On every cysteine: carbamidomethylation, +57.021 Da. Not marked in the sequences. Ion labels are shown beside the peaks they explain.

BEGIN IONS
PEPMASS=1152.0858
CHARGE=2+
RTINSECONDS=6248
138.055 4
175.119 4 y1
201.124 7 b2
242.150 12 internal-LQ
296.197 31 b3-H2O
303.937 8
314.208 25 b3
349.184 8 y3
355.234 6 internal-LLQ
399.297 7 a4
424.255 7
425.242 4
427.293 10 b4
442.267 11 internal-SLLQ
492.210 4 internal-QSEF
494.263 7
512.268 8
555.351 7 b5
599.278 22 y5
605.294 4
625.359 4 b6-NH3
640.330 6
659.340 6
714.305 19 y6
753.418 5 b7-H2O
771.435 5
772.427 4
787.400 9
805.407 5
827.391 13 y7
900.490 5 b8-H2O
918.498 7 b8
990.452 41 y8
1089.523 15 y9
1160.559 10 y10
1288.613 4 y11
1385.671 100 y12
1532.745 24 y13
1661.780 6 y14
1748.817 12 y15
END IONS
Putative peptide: ISLLQSEFPQAVYIDSYSSR [99%]
Formula: C104H159N25O34 | Calculated monoisotopic mass: 2302.1481 Da | Mass error: +3.9 ppm | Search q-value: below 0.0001 | Organism: Mus musculus | Precursor neutral mass: 2302.157 Da | Order not fixed by the main ion series: I1-S2, S16-Y17

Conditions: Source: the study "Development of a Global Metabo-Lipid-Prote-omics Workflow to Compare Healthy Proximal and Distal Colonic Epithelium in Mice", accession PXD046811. The sample comes from Mus musculus. The sample: genotype: wild type; health: healthy. Proteolytic enzyme: trypsin. Fragment spectra were generated by HCD and measured on Q Exactive HF-X.